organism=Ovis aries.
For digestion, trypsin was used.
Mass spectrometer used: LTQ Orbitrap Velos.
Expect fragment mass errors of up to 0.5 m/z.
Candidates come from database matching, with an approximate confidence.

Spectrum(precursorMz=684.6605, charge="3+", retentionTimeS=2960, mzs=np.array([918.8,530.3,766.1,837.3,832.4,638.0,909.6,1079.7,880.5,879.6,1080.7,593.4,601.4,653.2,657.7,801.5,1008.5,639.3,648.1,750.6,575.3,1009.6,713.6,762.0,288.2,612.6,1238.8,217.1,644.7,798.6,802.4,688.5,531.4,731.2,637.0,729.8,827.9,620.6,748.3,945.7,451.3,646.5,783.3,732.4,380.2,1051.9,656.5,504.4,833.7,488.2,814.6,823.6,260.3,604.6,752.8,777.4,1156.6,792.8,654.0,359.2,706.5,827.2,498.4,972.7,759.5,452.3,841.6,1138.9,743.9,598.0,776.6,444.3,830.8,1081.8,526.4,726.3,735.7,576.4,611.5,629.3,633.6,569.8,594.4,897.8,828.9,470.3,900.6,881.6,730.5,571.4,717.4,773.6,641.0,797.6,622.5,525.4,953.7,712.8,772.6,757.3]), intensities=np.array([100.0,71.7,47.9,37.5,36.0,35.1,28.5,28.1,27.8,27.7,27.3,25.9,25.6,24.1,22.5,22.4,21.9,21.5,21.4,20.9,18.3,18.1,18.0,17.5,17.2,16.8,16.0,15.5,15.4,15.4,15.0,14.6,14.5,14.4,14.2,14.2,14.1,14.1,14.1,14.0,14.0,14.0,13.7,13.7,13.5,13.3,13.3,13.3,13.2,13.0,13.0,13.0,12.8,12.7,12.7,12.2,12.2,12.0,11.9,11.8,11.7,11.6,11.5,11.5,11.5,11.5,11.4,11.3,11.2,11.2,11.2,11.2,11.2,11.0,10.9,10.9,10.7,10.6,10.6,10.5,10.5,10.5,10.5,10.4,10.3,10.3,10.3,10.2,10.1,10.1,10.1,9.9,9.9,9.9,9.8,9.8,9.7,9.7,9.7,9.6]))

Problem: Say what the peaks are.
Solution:
217.1 → b2
380.2 → b3
451.3 → b4
530.3 → y4
531.4 → y4 M+1
575.3 → b6-18
593.4 → b6
594.4 → b6 M+1
601.4 → y5
638.0 → y11^2
639.3 → b12^2
706.5 → b7
726.3 → b14^2
730.5 → y13^2
762.0 → b15^2
766.1 → y14^2
777.4 → b8
801.5 → y15^2 or b16-18^2
832.4 → y8
837.3 → y16^2
918.8 → y17^2

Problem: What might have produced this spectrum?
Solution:
1. SEYAAALAWEKGSSAPEER (99%)

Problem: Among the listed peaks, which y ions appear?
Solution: y4, y5, y8, y11, y13, y14, y16 and y17.

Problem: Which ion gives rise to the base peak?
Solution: The signal at m/z 918.8 is annotated y17^2: the last 17 residues (YAAALAWEKGSSAPEER), charge 2+.

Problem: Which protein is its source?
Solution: Complement component C6 (JEQ12_006893, A0A836CVL3), residues 482 to 500 (shared; other genes: 1).

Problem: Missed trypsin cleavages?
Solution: The missed-cleavage count is 1, with no cut after K11.